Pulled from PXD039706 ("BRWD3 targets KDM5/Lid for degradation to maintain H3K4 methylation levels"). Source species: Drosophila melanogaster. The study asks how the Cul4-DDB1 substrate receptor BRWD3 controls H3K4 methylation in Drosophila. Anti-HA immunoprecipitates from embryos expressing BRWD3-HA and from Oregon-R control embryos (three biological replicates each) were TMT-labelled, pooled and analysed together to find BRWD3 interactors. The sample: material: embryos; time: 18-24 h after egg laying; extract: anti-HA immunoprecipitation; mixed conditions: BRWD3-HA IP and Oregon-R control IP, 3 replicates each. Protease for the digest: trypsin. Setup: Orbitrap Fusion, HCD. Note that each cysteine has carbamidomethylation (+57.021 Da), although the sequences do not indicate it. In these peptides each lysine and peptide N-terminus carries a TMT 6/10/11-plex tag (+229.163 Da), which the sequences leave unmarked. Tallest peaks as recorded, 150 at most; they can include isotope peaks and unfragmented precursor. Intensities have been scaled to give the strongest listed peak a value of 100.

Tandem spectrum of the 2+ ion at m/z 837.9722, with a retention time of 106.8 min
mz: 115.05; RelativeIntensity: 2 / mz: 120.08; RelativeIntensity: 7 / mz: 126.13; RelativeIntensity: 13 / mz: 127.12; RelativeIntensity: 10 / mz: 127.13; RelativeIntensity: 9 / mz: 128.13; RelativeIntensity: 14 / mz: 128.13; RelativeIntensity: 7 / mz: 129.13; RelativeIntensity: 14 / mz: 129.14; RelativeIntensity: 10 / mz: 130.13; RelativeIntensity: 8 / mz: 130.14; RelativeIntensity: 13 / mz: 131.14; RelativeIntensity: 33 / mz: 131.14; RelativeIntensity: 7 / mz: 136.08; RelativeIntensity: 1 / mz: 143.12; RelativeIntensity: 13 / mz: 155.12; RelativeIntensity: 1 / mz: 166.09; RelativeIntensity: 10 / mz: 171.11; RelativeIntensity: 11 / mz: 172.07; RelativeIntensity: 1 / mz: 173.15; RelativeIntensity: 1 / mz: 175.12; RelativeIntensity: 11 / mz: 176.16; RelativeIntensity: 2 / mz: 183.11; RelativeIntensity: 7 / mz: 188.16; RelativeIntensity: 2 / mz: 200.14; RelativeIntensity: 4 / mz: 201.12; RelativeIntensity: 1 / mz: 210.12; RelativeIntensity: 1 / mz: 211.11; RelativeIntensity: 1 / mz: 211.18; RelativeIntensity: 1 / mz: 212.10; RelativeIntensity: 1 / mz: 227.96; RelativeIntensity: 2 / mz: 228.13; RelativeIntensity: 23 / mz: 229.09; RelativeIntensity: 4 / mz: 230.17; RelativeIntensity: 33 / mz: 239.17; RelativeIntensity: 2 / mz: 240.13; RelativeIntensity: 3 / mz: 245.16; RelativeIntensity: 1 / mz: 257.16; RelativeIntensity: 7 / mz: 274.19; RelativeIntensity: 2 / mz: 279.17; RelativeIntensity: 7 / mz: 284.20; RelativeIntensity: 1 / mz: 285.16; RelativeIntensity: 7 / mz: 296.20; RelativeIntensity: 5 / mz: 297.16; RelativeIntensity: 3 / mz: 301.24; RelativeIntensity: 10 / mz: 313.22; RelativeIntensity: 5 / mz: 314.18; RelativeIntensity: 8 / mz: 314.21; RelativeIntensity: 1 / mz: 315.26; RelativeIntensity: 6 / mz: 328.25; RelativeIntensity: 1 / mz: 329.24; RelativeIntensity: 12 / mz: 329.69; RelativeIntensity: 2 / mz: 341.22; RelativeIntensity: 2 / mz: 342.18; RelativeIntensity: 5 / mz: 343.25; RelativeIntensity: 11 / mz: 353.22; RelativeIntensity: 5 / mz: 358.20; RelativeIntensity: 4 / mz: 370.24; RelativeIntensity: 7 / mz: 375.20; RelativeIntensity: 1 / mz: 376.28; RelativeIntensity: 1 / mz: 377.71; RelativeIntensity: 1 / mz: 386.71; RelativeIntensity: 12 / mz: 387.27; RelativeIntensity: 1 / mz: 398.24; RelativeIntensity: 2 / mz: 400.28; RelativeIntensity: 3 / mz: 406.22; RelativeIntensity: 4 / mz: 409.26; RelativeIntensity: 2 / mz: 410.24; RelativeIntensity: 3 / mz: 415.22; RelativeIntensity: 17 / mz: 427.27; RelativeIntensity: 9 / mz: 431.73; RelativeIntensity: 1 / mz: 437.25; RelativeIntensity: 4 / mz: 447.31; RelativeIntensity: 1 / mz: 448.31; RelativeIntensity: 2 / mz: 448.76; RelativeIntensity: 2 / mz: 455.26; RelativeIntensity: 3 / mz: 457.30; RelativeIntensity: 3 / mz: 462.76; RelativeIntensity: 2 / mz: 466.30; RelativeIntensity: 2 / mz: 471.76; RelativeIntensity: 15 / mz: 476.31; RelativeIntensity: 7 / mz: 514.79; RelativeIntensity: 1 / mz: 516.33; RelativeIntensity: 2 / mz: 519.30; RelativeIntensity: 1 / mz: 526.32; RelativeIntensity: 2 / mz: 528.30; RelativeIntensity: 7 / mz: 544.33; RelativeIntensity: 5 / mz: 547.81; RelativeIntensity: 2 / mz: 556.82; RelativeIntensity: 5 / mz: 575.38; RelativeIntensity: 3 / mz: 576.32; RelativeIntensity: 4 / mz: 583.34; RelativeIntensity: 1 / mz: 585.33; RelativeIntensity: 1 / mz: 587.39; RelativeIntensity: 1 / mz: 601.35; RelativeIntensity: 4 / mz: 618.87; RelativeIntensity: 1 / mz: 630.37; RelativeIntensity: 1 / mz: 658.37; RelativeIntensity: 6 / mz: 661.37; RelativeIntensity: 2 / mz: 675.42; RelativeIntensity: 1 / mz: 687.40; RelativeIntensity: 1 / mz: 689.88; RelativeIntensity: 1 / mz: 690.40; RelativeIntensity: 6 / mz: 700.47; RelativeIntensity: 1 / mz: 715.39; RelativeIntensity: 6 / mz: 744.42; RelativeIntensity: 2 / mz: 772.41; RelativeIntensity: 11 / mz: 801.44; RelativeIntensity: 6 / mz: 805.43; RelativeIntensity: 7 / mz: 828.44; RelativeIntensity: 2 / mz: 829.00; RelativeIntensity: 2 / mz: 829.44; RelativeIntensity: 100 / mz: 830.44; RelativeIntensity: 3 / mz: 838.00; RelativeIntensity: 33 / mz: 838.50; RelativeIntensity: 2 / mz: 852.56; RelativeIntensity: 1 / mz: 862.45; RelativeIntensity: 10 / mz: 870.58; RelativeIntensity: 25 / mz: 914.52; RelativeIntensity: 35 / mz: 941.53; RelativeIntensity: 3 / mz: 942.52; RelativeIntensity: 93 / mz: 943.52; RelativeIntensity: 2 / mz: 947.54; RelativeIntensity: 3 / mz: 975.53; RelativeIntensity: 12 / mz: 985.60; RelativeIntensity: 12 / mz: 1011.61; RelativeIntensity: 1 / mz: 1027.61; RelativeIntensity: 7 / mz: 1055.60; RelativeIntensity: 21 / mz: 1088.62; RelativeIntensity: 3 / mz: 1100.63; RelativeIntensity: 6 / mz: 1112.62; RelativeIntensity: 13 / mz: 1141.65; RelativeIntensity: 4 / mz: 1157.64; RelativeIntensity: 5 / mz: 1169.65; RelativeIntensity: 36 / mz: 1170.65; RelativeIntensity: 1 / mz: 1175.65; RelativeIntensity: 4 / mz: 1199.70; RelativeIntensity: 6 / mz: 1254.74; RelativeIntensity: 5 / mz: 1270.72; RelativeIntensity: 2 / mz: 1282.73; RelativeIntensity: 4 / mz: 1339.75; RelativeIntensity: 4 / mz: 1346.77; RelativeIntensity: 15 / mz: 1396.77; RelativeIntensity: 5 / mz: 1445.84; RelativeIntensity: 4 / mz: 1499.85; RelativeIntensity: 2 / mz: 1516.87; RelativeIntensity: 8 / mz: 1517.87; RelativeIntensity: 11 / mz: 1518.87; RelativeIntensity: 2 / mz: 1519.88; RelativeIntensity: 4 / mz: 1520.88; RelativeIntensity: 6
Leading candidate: IGGSGGGGGLLGGLGGLF (prob. 0.99)
Formula: C72[13C]4H124N19[15N]O22
Calculated mass: 1673.9304 Da
Precursor error: -0.3 ppm
Matched intensity: 60%
Backbone bonds with an ion: 17 of 17
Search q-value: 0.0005
Taxon: Drosophila melanogaster
Measured neutral mass: 1673.930 Da
Specificity: one end was not made by the enzyme
Residues the ladder does not order: none
Fragment annotation:
166.09 y1
279.17 y2
343.25 b1
400.28 b2
457.30 b3
544.33 b4
601.35 b5
658.37 b6
715.39 b7
772.41 b8
829.44 b9
942.52 b10
1055.60 b11
1112.62 b12
1169.65 b13
1282.73 b14
1339.75 b15
1396.77 b16
375.20 y4-H2O
526.32 b4-H2O
583.34 b5-H2O
315.26 a1
516.33 a4
630.37 a6
687.40 a7
744.42 a8
801.44 a9
914.52 a10
1027.61 a11
1141.65 a13
1254.74 a14
115.05 int. GG
143.12 int. GL-CO
171.11 int. GL
172.07 int. GGG
228.13 int. GGL
229.09 int. GGGG
284.20 int. GLL
285.16 int. GGGL
341.22 int. GGLL
120.08 Imm-F
230.17 cleaved tag
126.13 reporter ion
127.12 reporter ion
127.13 reporter ion
128.13 reporter ion
128.13 reporter ion
129.13 reporter ion
129.14 reporter ion
130.13 reporter ion
130.14 reporter ion
131.14 reporter ion
131.14 reporter ion
830.44 b9 isotope
943.52 b10 isotope
1170.65 b13 isotope